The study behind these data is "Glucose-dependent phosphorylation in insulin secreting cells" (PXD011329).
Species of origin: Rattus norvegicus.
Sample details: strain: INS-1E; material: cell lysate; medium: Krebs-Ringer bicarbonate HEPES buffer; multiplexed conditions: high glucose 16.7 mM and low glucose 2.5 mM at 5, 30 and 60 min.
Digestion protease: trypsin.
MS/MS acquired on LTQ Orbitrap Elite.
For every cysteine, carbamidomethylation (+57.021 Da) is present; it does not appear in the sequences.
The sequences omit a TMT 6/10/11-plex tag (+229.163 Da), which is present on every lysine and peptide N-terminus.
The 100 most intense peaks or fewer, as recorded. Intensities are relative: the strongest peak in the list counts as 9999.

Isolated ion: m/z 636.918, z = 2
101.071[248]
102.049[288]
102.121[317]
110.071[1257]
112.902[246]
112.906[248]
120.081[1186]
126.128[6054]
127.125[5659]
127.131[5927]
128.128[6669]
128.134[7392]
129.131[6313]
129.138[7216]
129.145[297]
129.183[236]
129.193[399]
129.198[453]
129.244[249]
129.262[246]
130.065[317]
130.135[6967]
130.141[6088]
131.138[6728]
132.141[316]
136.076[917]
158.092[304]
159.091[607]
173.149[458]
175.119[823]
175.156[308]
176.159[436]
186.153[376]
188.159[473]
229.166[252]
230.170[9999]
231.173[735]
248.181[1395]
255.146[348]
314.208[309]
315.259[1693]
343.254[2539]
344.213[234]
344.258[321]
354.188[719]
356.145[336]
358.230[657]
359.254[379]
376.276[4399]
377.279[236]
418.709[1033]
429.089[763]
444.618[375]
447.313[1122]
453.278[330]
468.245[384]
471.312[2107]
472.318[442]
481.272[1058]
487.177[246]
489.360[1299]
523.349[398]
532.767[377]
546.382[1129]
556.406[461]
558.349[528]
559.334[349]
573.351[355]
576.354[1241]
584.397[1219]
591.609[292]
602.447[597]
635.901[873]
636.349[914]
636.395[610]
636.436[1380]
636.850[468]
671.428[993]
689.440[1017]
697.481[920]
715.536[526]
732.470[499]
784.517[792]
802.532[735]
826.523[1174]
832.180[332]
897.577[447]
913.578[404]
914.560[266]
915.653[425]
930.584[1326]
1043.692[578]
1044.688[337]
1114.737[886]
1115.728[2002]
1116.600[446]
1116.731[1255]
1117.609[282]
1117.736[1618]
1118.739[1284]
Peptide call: IQLLEAK - 99%
Mods: only the fixed ones; Elemental formula: C53[13C]8H107N11[15N]2O15; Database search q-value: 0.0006; Neutral mass: 1271.821 Da; Order not fixed by the main ion series: none
Fragment assignments: 376.276 y(1); 447.313 y(2); 576.354 y(3); 689.440 y(4); 930.584 y(6); 343.254 b(1); 471.312 b(2); 584.397 b(3); 697.481 b(4); 826.523 b(5); 558.349 y(3)-H2O; 559.334 y(3)-NH3; 671.428 y(4)-H2O; 784.517 y(5)-H2O; 315.259 a(1); 556.406 a(3); 101.071 immonium Q; 230.170 cleaved tag; 126.128 tag reporter; 127.125 tag reporter; 127.131 tag reporter; 128.128 tag reporter; 128.134 tag reporter; 129.131 tag reporter; 129.138 tag reporter; 129.145 tag reporter; 130.135 tag reporter; 130.141 tag reporter; 131.138 tag reporter; 132.141 tag reporter iso1; 231.173 cleaved tag iso1; 344.258 b(1) iso1; 377.279 y(1) iso1; 472.318 b(2) iso1